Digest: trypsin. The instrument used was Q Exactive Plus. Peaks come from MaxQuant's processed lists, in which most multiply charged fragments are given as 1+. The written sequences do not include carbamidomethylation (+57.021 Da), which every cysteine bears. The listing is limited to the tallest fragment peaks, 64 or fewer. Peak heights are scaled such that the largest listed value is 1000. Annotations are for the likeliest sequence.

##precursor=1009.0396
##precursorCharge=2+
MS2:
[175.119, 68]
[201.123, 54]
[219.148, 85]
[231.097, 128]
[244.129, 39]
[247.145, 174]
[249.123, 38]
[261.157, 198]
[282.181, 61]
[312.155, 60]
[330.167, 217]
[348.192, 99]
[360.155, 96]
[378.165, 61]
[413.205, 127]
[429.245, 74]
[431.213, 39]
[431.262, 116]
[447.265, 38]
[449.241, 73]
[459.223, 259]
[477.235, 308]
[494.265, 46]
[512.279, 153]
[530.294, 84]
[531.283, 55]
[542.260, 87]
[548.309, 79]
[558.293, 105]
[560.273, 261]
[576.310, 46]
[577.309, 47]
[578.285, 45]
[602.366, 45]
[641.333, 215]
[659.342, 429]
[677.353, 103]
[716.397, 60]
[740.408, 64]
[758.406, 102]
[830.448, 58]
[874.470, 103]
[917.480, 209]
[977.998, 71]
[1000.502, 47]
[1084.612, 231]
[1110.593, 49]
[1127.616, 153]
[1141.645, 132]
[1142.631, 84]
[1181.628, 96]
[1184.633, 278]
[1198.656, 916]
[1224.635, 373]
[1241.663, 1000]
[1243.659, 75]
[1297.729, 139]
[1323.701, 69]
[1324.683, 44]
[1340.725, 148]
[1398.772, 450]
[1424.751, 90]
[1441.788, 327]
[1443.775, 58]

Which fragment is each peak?
- 1241.66: y12
- 659.34: b6-H2O
- 1224.64: y12-NH3
- 1441.79: y14
- 477.24: b4
- 1184.63: y11
- 459.22: b4-H2O
- 330.17: TEV internal
- 917.48: y8
- 261.16: y2
- 247.15: b2
- 1127.62: y10
- 1340.73: y13
- 231.10: TE internal
- 431.26: y4
- 558.29: b5-H2O
- 677.35: b6
- 758.41: b7-H2O
- 348.19: b3
- 360.16: FTE-H2O internal
- 1424.75: y14-NH3
- 219.15: a2
- 548.31: a5
- 449.24: a4
- 1323.70: y13-NH3
- 378.17: FTE internal
- 312.16: TEV-H2O internal
- 716.40: y6
- 830.45: y7
- 201.12: VT internal
- 1110.59: y10-NH3
- 576.31: b5
- 602.37: y5
- 244.13: y2-NH3
- 431.21: TEVT internal
- 249.12: FT internal

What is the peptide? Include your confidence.
VFTEVTVGGPLSNNK[Carbamyl]GINK
Estimated confidence: 90%

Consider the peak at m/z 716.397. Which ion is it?
The ion at m/z 716.397 is y6, corresponding to the last 6 residues (NKGINK), charge 1+.

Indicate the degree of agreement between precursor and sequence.
The computed m/z is 1009.0393; the error is therefore +0.3 ppm.

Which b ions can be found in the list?
b2, b3, b4, b5 and b6.